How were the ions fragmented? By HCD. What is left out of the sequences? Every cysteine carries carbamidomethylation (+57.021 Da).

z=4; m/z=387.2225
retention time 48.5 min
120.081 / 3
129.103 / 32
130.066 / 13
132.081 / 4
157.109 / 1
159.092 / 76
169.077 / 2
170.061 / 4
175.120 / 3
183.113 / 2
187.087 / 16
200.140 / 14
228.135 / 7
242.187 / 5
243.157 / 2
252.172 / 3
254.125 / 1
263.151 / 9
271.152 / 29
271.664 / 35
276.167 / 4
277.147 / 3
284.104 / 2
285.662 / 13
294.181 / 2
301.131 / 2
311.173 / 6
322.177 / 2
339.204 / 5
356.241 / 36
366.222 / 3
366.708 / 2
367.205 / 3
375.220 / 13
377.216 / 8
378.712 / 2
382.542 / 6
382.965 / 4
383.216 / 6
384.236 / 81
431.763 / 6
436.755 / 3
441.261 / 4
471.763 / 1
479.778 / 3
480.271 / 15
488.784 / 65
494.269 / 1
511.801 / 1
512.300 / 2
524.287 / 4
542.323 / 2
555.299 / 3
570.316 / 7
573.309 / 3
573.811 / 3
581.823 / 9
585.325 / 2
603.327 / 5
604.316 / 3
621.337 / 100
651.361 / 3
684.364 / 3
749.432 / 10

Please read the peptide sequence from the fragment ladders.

The precursor's neutral mass is 1544.861 Da, given m/z 387.2225 and charge 4+.

Starting from water plus a proton (19.018), the y series reads from the C-terminus:
y1 175.120: +156.102 = R
y2 276.167: +101.047 = T
y3 377.216: +101.049 = T
y4 524.287: +147.071 = F
y5 621.337: +97.050 = P
y6 749.432: +128.095 = K
Step from the final y ion to the whole peptide (MH+): 796.44 = an unread stretch

b series, N-terminal residue first, counted from a proton (1.007):
b2 271.152: +270.145 = a gap consistent with N + R
b3 384.236: +113.084 = L/I
b4 570.316: +186.080 = W
b5 684.364: +114.048 = N

Between the cleavages of b 684.364 and y 749.432, by the precursor mass: 113.08 = L/I

Partial sequence: {270.145}LWNLKPFTTR. L = Leu or Ile.

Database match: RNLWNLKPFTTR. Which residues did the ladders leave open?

RN weighs 270.144, for the gap of 270.145.
The whole peptide comes to 1544.858 Da, against 1544.861 measured.

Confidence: 99%
Matched peaks: imm. F (120.081); y1-H2O (157.109); imm. W (159.092); y1 (175.120); int(NL-CO) (200.140); int(NL) (228.135); int(LK) (242.187); a2 (243.157); b2-NH3 (254.125); b2 (271.152); y2 (276.167); b4-NH3 2+ (277.147); b4 2+ (285.662); int(WN) (301.131); y5 2+ (311.173); a3 (356.241); b3-H2O (366.222); y6-NH3 2+ (366.708); y6 2+ (375.220); y3 (377.216); prec-NH3 4+ (382.965); prec-NH3 4+ M+1 (383.216); b3 (384.236); y7 2+ (431.763); y8-H2O 2+ (479.778); y8-NH3 2+ (480.271); y8 2+ (488.784); b8 2+ (511.801); y4 (524.287); a4 (542.323); b4 (570.316); y9-NH3 2+ (573.309); y9-NH3 2+ M+1 (573.811); y9 2+ (581.823); y5-H2O (603.327); y5-NH3 (604.316); y5 (621.337); b5 (684.364); y6 (749.432)